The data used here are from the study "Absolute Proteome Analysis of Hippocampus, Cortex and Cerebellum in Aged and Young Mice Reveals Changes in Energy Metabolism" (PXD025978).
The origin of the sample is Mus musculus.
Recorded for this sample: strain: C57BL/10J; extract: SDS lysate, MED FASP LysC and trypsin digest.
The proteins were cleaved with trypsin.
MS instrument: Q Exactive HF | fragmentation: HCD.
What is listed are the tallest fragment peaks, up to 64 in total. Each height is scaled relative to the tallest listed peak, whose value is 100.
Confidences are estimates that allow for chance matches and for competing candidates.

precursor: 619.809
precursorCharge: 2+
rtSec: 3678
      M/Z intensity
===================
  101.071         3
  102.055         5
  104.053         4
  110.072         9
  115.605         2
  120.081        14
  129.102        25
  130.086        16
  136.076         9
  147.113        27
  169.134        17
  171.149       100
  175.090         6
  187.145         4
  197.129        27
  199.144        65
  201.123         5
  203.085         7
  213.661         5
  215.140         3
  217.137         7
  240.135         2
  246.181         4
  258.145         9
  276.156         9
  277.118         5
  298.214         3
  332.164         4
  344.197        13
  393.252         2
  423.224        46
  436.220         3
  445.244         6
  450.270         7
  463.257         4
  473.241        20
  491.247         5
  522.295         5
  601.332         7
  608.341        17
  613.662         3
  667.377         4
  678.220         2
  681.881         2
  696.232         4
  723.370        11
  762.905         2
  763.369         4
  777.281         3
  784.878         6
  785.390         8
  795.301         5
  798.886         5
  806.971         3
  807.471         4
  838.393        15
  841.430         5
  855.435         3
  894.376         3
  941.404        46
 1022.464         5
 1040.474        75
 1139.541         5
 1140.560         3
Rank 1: VVVCDN(+0.98)GTGFVK
Probability correct: 99%
Chemical formula: C54H87N13O18S
Calculated monoisotopic mass: 1237.6013 Da
Share of listed intensity explained: 59%
Backbone bonds with an ion: 10 of 11
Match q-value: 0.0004
Neutral mass: 1237.603 Da
Peak annotations: {"120.081": "imm F", "129.102": "y1-H2O", "130.086": "y1-NH3", "147.113": "y1", "171.149": "a2", "175.090": "int VC-CO", "199.144": "b2", "203.085": "int VC", "246.181": "y2", "298.214": "b3", "393.252": "y3", "450.270": "y4", "608.341": "y6", "723.370": "y7", "838.393": "y8", "941.404": "y9", "1022.464": "y10-H2O", "1040.474": "y10", "1139.541": "y11"}